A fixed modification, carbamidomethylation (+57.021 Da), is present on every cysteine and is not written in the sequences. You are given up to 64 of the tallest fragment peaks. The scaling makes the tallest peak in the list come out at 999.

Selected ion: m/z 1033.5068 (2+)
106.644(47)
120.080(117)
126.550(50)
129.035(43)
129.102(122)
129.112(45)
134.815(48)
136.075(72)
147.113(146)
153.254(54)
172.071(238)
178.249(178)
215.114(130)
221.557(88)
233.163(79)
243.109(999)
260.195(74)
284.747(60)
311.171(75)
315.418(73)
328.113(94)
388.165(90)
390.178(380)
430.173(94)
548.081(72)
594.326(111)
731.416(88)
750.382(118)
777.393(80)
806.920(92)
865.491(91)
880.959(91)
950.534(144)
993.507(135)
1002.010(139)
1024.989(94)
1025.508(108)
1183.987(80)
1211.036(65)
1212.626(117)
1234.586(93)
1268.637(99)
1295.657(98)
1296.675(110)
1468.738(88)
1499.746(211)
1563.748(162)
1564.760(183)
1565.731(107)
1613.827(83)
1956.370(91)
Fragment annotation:
  147.113 y1
  260.195 y2
  594.326 y5
  950.534 y8
  1212.626 y10
  1563.748 y13
  172.071 b2
  243.109 b3
  390.178 b4
  129.102 y1-H2O
  1295.657 y11-CH4SO
  1499.746 y13-CH4SO
  215.114 a3
  1024.989 precursor-NH3++
  120.080 imm F
  136.075 imm Y
  1564.760 y13 iso1
Sequence: NGAFIGFM[Oxidation]FDKVEGNYLK (99%)
Modifications: oxidation on M8; Elemental formula: C96H140N22O27S; Error: +0.6 ppm; Matched intensity: 54%; Bonds covered: 9 of 17; Measured neutral mass: 2064.999 Da; Residues whose order the peaks leave open: N1-G2, G6-M8, F9-D10, K11-E13, G14-Y16

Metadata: The sample was sourced from Prevotella intermedia ATCC 25611 = DSM 20706. Sample conditions: strain: ATCC 25611. Cleavage enzyme: trypsin. Instrument used: Orbitrap Fusion Lumos.